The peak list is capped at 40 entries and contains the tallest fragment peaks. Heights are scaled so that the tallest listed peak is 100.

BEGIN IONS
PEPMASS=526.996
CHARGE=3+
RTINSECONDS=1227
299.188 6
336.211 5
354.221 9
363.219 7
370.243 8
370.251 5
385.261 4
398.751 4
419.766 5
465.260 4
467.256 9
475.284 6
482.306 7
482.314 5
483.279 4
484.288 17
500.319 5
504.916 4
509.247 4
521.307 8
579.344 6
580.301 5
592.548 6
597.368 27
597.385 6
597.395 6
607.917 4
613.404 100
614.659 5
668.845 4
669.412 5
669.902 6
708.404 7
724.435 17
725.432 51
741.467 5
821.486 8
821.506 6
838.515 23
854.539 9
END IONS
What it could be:
1) KLQNLQLQPGKAKL, 99%
Formula: C71H127N21O19
Theoretical neutral mass: 1577.9617 Da
Matched intensity: 72%
Bonds covered: 7 of 13
Species: Mus musculus
Measured neutral mass: 1577.966 Da
Marked peaks: 299.188 = b5++; 363.219 = b6++; 370.243 = b3; 419.766 = b7++; 467.256 = b4-NH3; 475.284 = b8-NH3++; 482.306 = internal-PGKAK; 484.288 = b4; 597.368 = b5; 613.404 = y6; 708.404 = b6-NH3; 724.435 = b13++; 725.432 = b6; 741.467 = y7; 821.486 = b7-NH3; 838.515 = b7; 854.539 = y8

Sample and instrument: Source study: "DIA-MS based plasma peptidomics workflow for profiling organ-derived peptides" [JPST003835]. Source organism: Mus musculus. Recorded for this sample: material: liver; extract: endogenous peptide extract. Digestion enzyme: none used. Which instrument? timsTOF HT.